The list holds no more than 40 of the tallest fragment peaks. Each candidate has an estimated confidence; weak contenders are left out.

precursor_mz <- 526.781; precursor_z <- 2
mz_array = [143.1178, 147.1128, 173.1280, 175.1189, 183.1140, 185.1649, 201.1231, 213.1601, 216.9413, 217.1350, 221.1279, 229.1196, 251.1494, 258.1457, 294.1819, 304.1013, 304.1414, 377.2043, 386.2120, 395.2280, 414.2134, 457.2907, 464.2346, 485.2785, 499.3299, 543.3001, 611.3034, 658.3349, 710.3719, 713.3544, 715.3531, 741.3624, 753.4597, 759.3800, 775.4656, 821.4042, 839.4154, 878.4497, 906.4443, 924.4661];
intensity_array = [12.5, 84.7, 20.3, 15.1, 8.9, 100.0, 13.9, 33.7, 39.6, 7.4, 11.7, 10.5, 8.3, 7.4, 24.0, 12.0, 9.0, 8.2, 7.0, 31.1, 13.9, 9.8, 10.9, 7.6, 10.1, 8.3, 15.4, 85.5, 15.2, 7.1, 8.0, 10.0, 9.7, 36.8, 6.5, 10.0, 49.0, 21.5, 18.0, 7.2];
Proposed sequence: RC[Carbamidomethyl]LLDTFK
Posterior probability: 95%
Mods: carbamidomethylation on C2
Elemental formula: C46H77N13O13S
Theoretical neutral mass: 1051.5485 Da
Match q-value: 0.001
Protein match: Integrin-linked kinase-associated serine/threonine phosphatase 2C (ILKAP, Q0IIF0)
Residues whose order the peaks leave open: R1-L4
Marked peaks:
- y1+, 147.11
- y2+, 294.18
- y3+, 395.23
- b4+, 543.30
- b5+, 658.33
- b6-H2O+, 741.36
- b6+, 759.38
- y7-H2O+, 878.45
- b7+, 906.44
Further peaks fit a co-eluting peptide: LVEVFSTEK (2+), giving b2+ 213.16, y3+ 377.20, y4+ 464.23, y5+ 611.30, y6+ 710.37, y7+ 839.42

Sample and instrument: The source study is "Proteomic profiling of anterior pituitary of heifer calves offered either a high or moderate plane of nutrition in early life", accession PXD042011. The sample was sourced from Bos taurus. Recorded for this sample: material: anterior pituitary; time: 21 weeks of age. For digestion, trypsin was used. Data were collected with HCD fragmentation on Q Exactive HF.